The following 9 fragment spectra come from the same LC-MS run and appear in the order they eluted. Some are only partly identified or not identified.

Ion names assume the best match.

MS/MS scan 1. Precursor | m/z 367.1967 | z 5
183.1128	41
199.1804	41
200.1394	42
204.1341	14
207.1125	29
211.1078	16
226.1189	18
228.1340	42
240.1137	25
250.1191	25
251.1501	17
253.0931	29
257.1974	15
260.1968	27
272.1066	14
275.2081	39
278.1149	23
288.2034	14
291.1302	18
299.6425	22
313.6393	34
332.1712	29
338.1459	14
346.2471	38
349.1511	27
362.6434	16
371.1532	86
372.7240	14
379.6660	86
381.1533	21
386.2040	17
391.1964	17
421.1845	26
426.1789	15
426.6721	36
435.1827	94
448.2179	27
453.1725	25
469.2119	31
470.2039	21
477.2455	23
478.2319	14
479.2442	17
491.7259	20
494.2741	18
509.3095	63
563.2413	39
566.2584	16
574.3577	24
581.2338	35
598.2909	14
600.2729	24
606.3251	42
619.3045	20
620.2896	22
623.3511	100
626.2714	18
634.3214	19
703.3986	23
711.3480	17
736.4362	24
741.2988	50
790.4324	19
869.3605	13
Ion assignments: 275.2081 -> y2 +KK; 346.2471 -> y3 +A; 509.3095 -> y4 +Y; 623.3511 -> y5 +N; 736.4362 -> y6 +L; 626.2714 -> b5; 313.6393 -> b5(2+); 741.2988 -> b6 +D; 371.1532 -> b6(2+); 869.3605 -> b7 +Q; 435.1827 -> b7(2+); 491.7259 -> b8(2+) +L; 257.1974 -> y2-H2O; 606.3251 -> y5-NH3; 272.1066 -> b2-NH3; 362.6434 -> b6-NH3(2+); 426.1789 -> b7-H2O(2+); 426.6721 -> b7-NH3(2+); 338.1459 -> int(AEH); 349.1511 -> int(NYA); 381.1533 -> int(HDQ); 391.1964 -> int(LNY); 453.1725 -> int(AEHD); 477.2455 -> int(NYAK)
Shortlist:
- C(cam)KAEHDQLLLNYAKK at M+1 - 99%
Explained intensity: 45%

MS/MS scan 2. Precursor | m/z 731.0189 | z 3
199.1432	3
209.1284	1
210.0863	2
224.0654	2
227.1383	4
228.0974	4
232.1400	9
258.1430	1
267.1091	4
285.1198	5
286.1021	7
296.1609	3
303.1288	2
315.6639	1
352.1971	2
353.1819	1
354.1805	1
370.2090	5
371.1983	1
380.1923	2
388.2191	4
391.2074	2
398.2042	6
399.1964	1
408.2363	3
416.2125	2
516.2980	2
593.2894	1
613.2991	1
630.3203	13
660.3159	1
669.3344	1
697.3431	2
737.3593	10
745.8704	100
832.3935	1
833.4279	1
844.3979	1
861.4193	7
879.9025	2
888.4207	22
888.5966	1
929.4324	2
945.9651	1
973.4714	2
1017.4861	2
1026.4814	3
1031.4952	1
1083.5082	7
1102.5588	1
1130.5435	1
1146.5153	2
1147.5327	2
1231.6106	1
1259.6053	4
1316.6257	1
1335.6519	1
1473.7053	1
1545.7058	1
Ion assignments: 232.1400 -> y2 +GR; 630.3203 -> y6; 315.6639 -> y6(2+); 929.4324 -> y9 +P(ox)GE; 1026.4814 -> y10 +P; 1083.5082 -> y11 +G; 697.3431 -> y14(2+) +GPR; 745.8704 -> y15(2+) +P; 888.4207 -> y18(2+) +P(ox)GD; 973.4714 -> y20(2+) +GL; 303.1288 -> b4; 416.2125 -> b5 +L; 613.2991 -> y6-NH3; 660.3159 -> y13-NH3(2+); 1473.7053 -> y15-NH3; 737.3593 -> y15-NH3(2+); 879.9025 -> y18-NH3(2+); 228.0974 -> b3-H2O; 285.1198 -> b4-H2O; 398.2042 -> b5-H2O; 388.2191 -> a5; 199.1432 -> int(LP(ox)-CO); 227.1383 -> int(LP(ox)); 258.1430 -> int(SGL); 286.1021 -> int(P(ox)GD); 408.2363 -> int(PGPR)
Shortlist:
- GTSGLP(ox)GDPGPRGPP(ox)GEP(ox)GVEGR - 70%

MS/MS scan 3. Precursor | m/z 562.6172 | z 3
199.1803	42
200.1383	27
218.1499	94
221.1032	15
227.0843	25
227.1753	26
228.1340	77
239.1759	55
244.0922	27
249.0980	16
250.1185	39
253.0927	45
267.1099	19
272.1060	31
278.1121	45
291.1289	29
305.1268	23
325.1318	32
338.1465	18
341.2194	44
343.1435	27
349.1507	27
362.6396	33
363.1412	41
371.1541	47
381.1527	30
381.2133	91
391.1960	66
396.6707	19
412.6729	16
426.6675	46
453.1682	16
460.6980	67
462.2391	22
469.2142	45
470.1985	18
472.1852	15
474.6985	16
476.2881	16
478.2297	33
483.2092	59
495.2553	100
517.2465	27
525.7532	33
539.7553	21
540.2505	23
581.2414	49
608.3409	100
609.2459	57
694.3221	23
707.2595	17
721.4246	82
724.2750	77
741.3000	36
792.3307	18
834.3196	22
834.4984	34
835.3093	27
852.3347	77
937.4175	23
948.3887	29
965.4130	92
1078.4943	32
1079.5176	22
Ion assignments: 218.1499 -> y2 +AK; 381.2133 -> y3 +Y; 495.2553 -> y4 +N; 608.3409 -> y5 +L; 721.4246 -> y6 +L; 834.4984 -> y7 +L; 272.1060 -> b2 +C(pyrocam)K; 343.1435 -> b3 +A; 472.1852 -> b4 +E; 609.2459 -> b5 +H; 305.1268 -> b5(2+); 724.2750 -> b6 +D; 362.6396 -> b6(2+); 852.3347 -> b7 +Q; 426.6675 -> b7(2+); 965.4130 -> b8 +L; 483.2092 -> b8(2+); 1078.4943 -> b9 +L; 539.7553 -> b9(2+); 200.1383 -> y2-H2O; 478.2297 -> y4-NH3; 325.1318 -> b3-H2O; 834.3196 -> b7-H2O; 835.3093 -> b7-NH3; 948.3887 -> b8-NH3; 474.6985 -> b8-NH3(2+); 937.4175 -> a8; 199.1803 -> int(LL-CO); 227.1753 -> int(LL); 228.1340 -> int(LN); 244.0922 -> int(DQ); 249.0980 -> int(EH-H2O); 250.1185 -> int(NY-CO); 253.0927 -> int(HD); 267.1099 -> int(EH); 278.1121 -> int(NY); 338.1465 -> int(AEH); 341.2194 -> int(LLN); 349.1507 -> int(NYA); 381.1527 -> int(HDQ); 391.1960 -> int(LNY)
Shortlist:
- C(pyrocam)KAEHDQLLLNYAK - 75%

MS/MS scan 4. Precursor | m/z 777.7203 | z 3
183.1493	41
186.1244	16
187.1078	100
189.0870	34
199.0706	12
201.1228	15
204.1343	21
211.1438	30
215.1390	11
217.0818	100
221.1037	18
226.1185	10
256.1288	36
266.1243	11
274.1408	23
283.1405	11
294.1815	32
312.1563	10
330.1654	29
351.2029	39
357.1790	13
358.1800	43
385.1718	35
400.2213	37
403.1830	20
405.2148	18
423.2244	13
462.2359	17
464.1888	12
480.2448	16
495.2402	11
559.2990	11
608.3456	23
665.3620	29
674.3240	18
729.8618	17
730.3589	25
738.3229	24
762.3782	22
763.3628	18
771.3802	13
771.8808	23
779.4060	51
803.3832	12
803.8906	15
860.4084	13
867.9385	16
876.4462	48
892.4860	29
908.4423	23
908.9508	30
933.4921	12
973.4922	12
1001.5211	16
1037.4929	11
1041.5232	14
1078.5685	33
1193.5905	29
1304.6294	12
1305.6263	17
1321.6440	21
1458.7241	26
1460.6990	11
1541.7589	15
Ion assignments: 204.1343 -> y1 +K(cam); 351.2029 -> y2 +F; 480.2448 -> y3 +E; 608.3456 -> y4 +K; 665.3620 -> y5 +G; 779.4060 -> y6 +N; 892.4860 -> y7 +L; 1078.5685 -> y8 +W; 1193.5905 -> y9 +D; 1321.6440 -> y10 +Q; 1458.7241 -> y11 +H; 729.8618 -> y11(2+); 803.3832 -> y12(2+) +M(ox); 908.4423 -> y14(2+) +PI; 187.1078 -> b2 +SV; 274.1408 -> b3 +S; 403.1830 -> b4 +E; 186.1244 -> y1-H2O; 462.2359 -> y3-H2O; 762.3782 -> y6-NH3; 1304.6294 -> y10-NH3; 1541.7589 -> y12-CH4SO; 771.3802 -> y12-CH4SO(2+); 876.4462 -> y14-CH4SO(2+); 256.1288 -> b3-H2O; 385.1718 -> b4-H2O; 183.1493 -> int(LP-CO); 189.0870 -> int(SE-CO); 199.0706 -> int(SE-H2O); 211.1438 -> int(LP); 217.0818 -> int(SE); 266.1243 -> int(HQ); 312.1563 -> int(SEL-H2O); 330.1654 -> int(SEL); 358.1800 -> int(PIM(ox)); 405.2148 -> int(KEF); 495.2402 -> int(PIM(ox)H); 738.3229 -> int(PIM(ox)HQD); 730.3589 -> y11(2+) 13C; 771.8808 -> y12-CH4SO(2+) 13C; 803.8906 -> y12(2+) 13C; 908.9508 -> y14(2+) 13C; 1305.6263 -> y10-NH3 13C
Shortlist:
- SVSELPIM(ox)HQDWLNGKEFK(cam) - 75%

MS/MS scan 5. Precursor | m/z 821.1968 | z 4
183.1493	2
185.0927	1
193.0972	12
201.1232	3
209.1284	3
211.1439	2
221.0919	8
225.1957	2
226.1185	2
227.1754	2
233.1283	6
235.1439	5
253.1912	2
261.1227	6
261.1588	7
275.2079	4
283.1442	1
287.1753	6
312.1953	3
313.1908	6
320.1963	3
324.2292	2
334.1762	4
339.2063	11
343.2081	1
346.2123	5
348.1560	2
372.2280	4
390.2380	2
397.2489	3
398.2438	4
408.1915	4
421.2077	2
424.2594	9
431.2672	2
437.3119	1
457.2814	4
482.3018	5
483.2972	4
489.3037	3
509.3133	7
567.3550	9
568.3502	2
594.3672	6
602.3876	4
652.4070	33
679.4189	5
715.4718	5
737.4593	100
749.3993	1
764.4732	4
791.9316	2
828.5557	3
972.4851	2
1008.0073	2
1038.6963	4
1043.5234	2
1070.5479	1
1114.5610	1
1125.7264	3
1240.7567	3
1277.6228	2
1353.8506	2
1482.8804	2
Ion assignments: 275.2079 -> y2 +KK; 390.2380 -> y3 +D; 489.3037 -> y4 +V; 602.3876 -> y5 +L; 715.4718 -> y6 +L; 828.5557 -> y7 +I; 1038.6963 -> y9 +PL; 1125.7264 -> y10 +S; 1240.7567 -> y11 +D; 1482.8804 -> y13 +EL; 221.0919 -> b2 +GY; 334.1762 -> b3 +L; 421.2077 -> b4 +S; 372.2280 -> y3-H2O; 193.0972 -> a2
Shortlist:
- GYLSPYFVNKPETMVAELDSPLILLVDKK at M+2 - 70%
- GYLSPYFVN(deam)KPETMVAELDSPLILLVDKK at M+1 - 25%

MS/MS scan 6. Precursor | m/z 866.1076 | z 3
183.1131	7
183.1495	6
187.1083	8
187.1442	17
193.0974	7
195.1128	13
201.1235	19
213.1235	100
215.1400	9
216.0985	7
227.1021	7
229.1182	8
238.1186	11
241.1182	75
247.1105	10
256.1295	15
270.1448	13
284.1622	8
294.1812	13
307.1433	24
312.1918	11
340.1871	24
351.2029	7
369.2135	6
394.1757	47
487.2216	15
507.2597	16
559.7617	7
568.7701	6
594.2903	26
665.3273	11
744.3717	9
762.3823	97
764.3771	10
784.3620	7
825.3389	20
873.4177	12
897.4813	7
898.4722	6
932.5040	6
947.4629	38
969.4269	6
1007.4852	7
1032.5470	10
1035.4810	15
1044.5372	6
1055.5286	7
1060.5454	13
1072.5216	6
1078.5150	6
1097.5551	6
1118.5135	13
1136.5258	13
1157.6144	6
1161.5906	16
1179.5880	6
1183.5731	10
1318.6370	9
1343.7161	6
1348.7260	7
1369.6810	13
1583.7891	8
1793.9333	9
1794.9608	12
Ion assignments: 307.1433 -> y2 +C(cam)K; 394.1757 -> y3 +S; 507.2597 -> y4 +I; 594.2903 -> y5 +S; 665.3273 -> y6 +A; 762.3823 -> y7 +P; 947.4629 -> y9 +GQ; 1060.5454 -> y10 +I; 1161.5906 -> y11 +T; 229.1182 -> b2 +DI; 825.3389 -> b7; 1035.4810 -> b9 +PL; 1136.5258 -> b10 +T; 744.3717 -> y7-H2O; 873.4177 -> y8-NH3; 1118.5135 -> b10-H2O; 1318.6370 -> b12-H2O; 201.1235 -> a2; 1007.4852 -> a9; 187.1083 -> int(SV); 187.1442 -> int(LT-CO); 215.1400 -> int(LT); 216.0985 -> int(QS); 238.1186 -> int(PAS-H2O); 256.1295 -> int(PAS); 294.1812 -> int(PLT-H2O); 312.1918 -> int(PLT); 369.2135 -> int(PASI)
Shortlist:
- DIELTQSPLTLSVTIGQPASISC(cam)K, carrying a potassium ion in place of a proton (+37.956 Da) at an undetermined site - 90%

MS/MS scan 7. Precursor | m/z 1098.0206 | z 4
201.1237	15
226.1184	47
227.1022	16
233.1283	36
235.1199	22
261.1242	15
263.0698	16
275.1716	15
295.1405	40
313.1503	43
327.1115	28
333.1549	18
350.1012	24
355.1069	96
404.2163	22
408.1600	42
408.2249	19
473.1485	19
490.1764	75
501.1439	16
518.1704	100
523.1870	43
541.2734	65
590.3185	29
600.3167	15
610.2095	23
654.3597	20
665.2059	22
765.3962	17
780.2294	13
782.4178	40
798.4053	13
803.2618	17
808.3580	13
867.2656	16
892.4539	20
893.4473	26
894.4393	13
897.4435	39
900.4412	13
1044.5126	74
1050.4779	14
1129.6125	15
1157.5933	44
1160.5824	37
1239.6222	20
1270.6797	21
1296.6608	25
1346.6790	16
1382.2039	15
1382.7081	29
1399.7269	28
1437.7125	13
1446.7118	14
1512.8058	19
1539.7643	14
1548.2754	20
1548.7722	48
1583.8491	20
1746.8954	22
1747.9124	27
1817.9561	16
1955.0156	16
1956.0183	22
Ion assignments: 275.1716 -> y3 +GAK; 404.2163 -> y4 +E; 541.2734 -> y5 +H; 654.3597 -> y6 +L; 782.4178 -> y7 +Q; 897.4435 -> y8 +D; 1044.5126 -> y9 +F; 1157.5933 -> y10 +L; 1270.6797 -> y11 +L; 1399.7269 -> y12 +E; 1512.8058 -> y13 +L; 1583.8491 -> y14 +A; 1746.8954 -> y15 +Y; 1817.9561 -> y16 +A; 1955.0156 -> y17 +H; 1160.5824 -> y20(2+) +PHM; 1239.6222 -> y22(2+) +SA; 1346.6790 -> y24(2+) +TI; 1382.2039 -> y25(2+) +A; 1548.2754 -> y28(2+) +GFQ; 201.1237 -> y2-NH3; 765.3962 -> y7-NH3; 1382.7081 -> y12-NH3; 1437.7125 -> y26-NH3(2+); 1539.7643 -> y28-NH3(2+); 355.1069 -> b3-NH3; 518.1704 -> b4-NH3; 226.1184 -> int(PQ); 233.1283 -> int(PY-CO); 235.1199 -> int(PH); 261.1242 -> int(PY); 295.1405 -> int(SPQ-H2O); 313.1503 -> int(SPQ); 333.1549 -> int(GFQ); 1548.7722 -> y28(2+) 13C; 1747.9124 -> y15 13C; 1956.0183 -> y17 13C
Shortlist:
- C(cam)NPYMDSPQSIGFQATISAPHMHAYALELLFDQLHEGAK at M+1 - 55%
- C(cam)NPYMDSPQSIGFQ(deam)ATISAPHMHAYALELLFDQLHEGAK - 15%
- C(cam)N(deam)PYMDSPQSIGFQATISAPHMHAYALELLFDQLHEGAK - 10%
- C(cam)NPYMDSPQ(deam)SIGFQATISAPHMHAYALELLFDQLHEGAK - 10%

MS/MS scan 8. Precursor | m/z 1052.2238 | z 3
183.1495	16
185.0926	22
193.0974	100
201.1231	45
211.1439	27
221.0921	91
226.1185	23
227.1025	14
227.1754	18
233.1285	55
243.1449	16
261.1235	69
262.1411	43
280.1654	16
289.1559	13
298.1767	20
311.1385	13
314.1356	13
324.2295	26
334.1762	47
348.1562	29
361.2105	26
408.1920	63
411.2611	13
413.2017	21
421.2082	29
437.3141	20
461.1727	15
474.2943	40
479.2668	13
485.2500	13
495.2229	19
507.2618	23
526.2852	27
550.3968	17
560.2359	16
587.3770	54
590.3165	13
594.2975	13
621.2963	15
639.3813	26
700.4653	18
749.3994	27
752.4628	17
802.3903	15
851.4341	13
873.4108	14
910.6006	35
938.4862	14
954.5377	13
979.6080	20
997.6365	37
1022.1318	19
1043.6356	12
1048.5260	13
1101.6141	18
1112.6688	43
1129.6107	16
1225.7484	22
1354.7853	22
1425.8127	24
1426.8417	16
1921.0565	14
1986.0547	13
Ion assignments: 262.1411 -> y2 +DK; 361.2105 -> y3 +V; 474.2943 -> y4 +L; 587.3770 -> y5 +L; 700.4653 -> y6 +I; 910.6006 -> y8 +PL; 997.6365 -> y9 +S; 1112.6688 -> y10 +D; 1225.7484 -> y11 +L; 1354.7853 -> y12 +E; 1425.8127 -> y13 +A; 221.0921 -> b2 +GY; 334.1762 -> b3 +L; 421.2082 -> b4 +S; 979.6080 -> y9-H2O; 193.0974 -> a2; 280.1654 -> int(LSP-H2O); 298.1767 -> int(LSP); 324.2295 -> int(PLI); 348.1562 -> int(SPY); 408.1920 -> int(PYF); 411.2611 -> int(SPLI); 413.2017 -> int(LDSP); 437.3141 -> int(PLIL); 495.2229 -> int(SPYF); 507.2618 -> int(PYFV); 550.3968 -> int(PLILL)
Shortlist:
- GYLSPYFVN(deam)KPETMVAELDSPLILLVDK at M+2 - 75%
- GYLSPYFVNKPETMVAELDSPLILLVDK at M+3 - 15%

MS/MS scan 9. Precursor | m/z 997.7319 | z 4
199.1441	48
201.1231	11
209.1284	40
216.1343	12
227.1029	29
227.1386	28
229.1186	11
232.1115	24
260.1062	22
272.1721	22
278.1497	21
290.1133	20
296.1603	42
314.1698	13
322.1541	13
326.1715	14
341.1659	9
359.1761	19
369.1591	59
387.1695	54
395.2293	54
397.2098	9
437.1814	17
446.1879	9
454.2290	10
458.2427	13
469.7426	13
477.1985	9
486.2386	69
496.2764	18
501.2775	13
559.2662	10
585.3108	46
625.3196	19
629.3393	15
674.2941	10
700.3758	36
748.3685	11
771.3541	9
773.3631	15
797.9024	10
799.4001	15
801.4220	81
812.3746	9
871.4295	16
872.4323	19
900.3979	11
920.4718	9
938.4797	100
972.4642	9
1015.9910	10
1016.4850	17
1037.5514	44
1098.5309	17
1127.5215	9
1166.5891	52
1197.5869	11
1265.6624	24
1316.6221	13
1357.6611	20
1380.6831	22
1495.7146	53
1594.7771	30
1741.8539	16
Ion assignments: none made
Shortlist: unidentified

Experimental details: The peptides result from digestion with trypsin. Recorded with HCD fragmentation (instrument: Q Exactive).